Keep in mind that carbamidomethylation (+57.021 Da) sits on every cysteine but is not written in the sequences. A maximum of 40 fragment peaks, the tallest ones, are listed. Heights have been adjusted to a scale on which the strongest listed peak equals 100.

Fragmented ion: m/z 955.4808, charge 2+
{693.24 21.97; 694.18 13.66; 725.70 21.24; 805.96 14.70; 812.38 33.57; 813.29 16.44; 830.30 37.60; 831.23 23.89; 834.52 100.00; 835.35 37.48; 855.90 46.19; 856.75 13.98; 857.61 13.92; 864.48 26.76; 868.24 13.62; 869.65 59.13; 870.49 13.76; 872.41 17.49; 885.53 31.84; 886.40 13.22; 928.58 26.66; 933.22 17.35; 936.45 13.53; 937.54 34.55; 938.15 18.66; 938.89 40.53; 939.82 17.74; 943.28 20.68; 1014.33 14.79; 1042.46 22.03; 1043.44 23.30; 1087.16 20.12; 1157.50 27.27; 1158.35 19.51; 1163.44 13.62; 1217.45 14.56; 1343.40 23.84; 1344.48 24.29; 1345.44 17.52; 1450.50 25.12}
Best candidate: LEGPVAWDVLHNFEQR
Posterior probability: 99%
Modifications: none; Precursor error: -0.6 ppm; Intensity explained: 31%; Neutral mass: 1908.947 Da
Peak identities:
834.52,y14^2+
830.30,y6
1157.50,y9
831.23,y6 13C
1042.46,y8
693.24,y5
943.28,y7
1158.35,y9 13C
805.96,y13^2+
1217.45,b11
868.24,b8 or b15^2+

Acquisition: Proteins were subjected to digestion with trypsin. Precursors were fragmented using CID. Fragments were measured at unit resolution, so match them within 0.5 m/z.